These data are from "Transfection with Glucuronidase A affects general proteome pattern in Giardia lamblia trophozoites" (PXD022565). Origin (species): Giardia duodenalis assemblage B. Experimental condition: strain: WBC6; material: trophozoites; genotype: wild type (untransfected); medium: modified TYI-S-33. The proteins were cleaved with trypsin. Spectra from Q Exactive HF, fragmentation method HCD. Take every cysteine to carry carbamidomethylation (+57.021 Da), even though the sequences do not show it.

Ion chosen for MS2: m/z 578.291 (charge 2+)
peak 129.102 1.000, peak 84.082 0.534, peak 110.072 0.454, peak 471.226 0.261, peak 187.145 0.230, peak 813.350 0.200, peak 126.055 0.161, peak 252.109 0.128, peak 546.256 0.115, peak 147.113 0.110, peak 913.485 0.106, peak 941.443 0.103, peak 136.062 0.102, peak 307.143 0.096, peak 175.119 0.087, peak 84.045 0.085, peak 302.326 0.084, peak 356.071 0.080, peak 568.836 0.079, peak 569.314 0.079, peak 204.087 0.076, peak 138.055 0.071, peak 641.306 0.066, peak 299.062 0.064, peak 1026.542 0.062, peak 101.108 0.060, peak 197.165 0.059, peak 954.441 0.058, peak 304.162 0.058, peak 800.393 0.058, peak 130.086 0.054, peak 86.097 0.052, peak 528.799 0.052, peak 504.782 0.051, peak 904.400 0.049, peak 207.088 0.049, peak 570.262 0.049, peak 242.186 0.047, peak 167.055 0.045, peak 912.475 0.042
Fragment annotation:
84.05 immonium E-H2O
84.08 immonium K-NH3
86.10 immonium L/I
101.11 immonium K
110.07 immonium H
175.12 y1
187.15 a2
304.16 y2
471.23 y8++
570.26 y4
641.31 y5
813.35 y7
941.44 y8
First choice: TLKGDAHEER [99%]
Modifications: none
Calculated monoisotopic mass: 1154.5680 Da
Matched intensity: 43%
Measured neutral mass: 1154.567 Da
Stretches of unproven order: T1-L2, G4-D5, H7-E8